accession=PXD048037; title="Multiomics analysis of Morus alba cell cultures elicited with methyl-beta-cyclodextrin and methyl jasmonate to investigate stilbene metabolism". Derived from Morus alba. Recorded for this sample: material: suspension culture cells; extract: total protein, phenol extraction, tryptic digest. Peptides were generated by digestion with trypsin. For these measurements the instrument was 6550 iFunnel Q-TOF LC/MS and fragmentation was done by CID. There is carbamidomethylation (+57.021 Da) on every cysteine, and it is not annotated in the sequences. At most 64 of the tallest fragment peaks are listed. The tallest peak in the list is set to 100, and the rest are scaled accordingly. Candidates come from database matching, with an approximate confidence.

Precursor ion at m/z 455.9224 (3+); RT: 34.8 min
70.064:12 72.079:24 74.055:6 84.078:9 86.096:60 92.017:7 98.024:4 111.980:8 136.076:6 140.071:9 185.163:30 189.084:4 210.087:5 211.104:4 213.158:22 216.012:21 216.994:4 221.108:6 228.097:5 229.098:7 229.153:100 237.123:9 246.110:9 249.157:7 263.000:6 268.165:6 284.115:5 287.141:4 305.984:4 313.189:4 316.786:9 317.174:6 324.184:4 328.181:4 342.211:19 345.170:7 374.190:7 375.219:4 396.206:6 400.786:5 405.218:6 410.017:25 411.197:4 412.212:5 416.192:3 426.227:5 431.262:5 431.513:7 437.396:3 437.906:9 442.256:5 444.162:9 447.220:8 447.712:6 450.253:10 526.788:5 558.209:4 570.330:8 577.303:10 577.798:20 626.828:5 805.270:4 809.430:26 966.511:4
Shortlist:
1) LVTSGVPATVEHR, probability 90%
Modified residues: none | Formula: C59H100N18O19 | Calculated monoisotopic mass: 1364.7412 Da | Matched intensity: 35% | Backbone bonds with an ion: 4 of 12 | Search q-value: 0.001 | Order not fixed by the main ion series: S4-V6, P7-R13
Annotation: 86.096 -> immonium L/I | 185.163 -> a2+ | 809.430 -> y7+ | 72.079 -> immonium V | 213.158 -> b2+ | 70.064 -> immonium P | 450.253 -> p-NH3+++ | 577.303 -> y11++ | 246.110 -> internal-TSG | 268.165 -> internal-VPA | 396.206 -> y7-H2O++ | 405.218 -> y7++ | 526.788 -> y10++ | 228.097 -> internal-TSG-H2O | 626.828 -> y12++